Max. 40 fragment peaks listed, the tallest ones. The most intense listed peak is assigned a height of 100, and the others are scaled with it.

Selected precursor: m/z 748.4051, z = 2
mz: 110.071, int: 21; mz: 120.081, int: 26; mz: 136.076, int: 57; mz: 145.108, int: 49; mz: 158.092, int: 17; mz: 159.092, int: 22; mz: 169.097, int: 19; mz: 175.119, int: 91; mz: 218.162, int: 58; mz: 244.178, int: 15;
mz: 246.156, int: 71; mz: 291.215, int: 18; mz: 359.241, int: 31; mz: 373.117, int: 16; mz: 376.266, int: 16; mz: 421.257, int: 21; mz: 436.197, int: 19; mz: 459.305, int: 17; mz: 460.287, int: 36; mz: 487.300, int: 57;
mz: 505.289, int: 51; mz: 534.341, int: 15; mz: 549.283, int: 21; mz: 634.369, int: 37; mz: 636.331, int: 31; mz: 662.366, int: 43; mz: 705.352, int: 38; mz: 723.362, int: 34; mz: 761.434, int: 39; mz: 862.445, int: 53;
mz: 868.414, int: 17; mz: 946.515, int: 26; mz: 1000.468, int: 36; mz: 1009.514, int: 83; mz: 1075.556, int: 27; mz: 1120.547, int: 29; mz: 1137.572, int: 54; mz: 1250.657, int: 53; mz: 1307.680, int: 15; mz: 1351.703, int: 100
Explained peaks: {"y1": 175.119, "y4": 460.287, "y7": 862.445, "y8": 1009.514, "b1": 246.156, "b2": 359.241, "b3": 487.300, "b4": 634.369, "b8": 1137.572, "b9": 1250.657, "y1-NH3": 158.092, "b8-NH3": 1120.547, "a1": 218.162, "a3": 459.305, "imm F": 120.081, "cleaved tag": 145.108}
Top hit: (itraq4)-TLQFIC(cam)ETLAR
Confidence in the match: confident
Modifications: an iTRAQ 4-plex tag on the N-terminus and carbamidomethylation on C6; Chemical formula: C63[13C]3H110N17[15N]O19S; Theoretical neutral mass: 1494.7986 Da; Share of listed intensity explained: 52%; Bond coverage: 8 of 10; Source protein: Protein SERAC1 (Serac1, Q3U213); Protein's organism: Mus musculus; Observed mass: 1494.796 Da

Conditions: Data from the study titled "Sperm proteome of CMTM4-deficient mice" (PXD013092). Sample source (organism): Mus musculus. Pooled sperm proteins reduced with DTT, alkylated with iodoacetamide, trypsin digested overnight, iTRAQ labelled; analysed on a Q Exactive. Sample details: material: sperm; itraq mix: Cmtm4 knockout and wild type. The sample was digested using trypsin. Spectra from Q Exactive.